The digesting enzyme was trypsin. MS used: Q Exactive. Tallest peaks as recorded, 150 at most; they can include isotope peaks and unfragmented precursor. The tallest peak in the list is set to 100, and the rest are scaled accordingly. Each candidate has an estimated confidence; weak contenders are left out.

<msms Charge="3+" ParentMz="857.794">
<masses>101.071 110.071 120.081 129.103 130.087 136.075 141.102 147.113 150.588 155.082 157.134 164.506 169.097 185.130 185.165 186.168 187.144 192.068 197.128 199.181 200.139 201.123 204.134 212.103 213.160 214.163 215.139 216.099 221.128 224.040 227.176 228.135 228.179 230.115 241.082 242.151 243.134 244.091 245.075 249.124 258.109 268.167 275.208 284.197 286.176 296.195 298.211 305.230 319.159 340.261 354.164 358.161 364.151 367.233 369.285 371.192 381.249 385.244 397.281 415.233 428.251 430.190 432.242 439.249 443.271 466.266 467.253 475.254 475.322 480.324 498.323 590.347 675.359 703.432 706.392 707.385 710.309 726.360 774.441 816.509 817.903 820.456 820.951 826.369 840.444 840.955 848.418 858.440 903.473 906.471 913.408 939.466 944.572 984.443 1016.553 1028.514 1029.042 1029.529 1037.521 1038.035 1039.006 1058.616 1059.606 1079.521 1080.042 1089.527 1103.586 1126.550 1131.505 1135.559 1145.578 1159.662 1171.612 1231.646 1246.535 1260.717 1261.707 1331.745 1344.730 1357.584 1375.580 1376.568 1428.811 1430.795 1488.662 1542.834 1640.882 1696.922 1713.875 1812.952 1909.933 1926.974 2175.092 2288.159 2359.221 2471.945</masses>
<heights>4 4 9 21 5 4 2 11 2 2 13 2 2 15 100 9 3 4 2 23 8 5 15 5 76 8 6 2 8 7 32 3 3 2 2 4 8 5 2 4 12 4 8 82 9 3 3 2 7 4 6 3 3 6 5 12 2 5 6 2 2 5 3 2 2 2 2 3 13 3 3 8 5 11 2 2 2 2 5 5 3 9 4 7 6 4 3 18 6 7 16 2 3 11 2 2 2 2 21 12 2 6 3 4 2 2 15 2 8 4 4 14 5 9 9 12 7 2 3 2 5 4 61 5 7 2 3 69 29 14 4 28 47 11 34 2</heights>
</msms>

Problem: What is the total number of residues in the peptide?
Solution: Length: 24 residues.

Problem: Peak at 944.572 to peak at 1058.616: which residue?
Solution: gap=114.044; residue=asparagine (N); residue mass=114.043

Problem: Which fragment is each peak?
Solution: 101.071 (immonium Q), 120.081 (immonium F), 129.103 (y(1)-H2O), 130.087 (y(1)-NH3), 141.102 (int. PA-CO), 147.113 (y(1)), 155.082 (int. GP), 157.134 (int. IA-CO), 169.097 (int. PA), 185.130 (int. IA), 185.165 (a(2)), 186.168 (a(2) 13C), 187.144 (int. LT-CO), 197.128 (int. LT-H2O), 199.181 (int. IL-CO), 201.123 (int. SL), 212.103 (int. PN), 213.160 (b(2)), 214.163 (b(2) 13C), 215.139 (int. LT), 216.099 (int. TN), 221.128 (int. TF-CO), 227.176 (int. IL), 228.179 (int. IL 13C), 242.151 (int. QI), 249.124 (int. TF), 268.167 (int. ALT-H2O), 275.208 (y(2)), 284.197 (b(3)), 286.176 (int. ALT), 298.211 (int. IAL), 364.151 (int. TFD), 369.285 (a(4)), 371.192 (int. PATT), 397.281 (b(4)), 475.322 (y(4)), 480.324 (b(5)-H2O), 498.323 (b(5)), 590.347 (y(5)), 703.432 (y(6)), 706.392 (y(13)-NH3^2), 816.509 (y(7)), 820.456 (y(15)^2), 820.951 (y(15)^2 13C), 840.444 (y(16)-NH3^2), 906.471 (y(17)^2), 944.572 (y(8)), 1028.514 (y(19)-H2O^2), 1029.529 (b(10)), 1037.521 (y(19)^2), 1058.616 (y(9)), 1079.521 (y(20)-NH3^2), 1126.550 (b(11)-NH3), 1159.662 (y(10)), 1171.612 (y(22)-NH3^2), 1260.717 (y(11)), 1331.745 (y(12)), 1428.811 (y(13)), 1542.834 (y(14)), 1696.922 (y(16)), 1909.933 (y(18)-NH3), 1926.974 (y(18)), 2175.092 (y(20)), 2288.159 (y(21)), 2359.221 (y(22))

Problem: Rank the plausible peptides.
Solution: VIALTFDDGPNPATTNQILDSLKK (prob. 99%)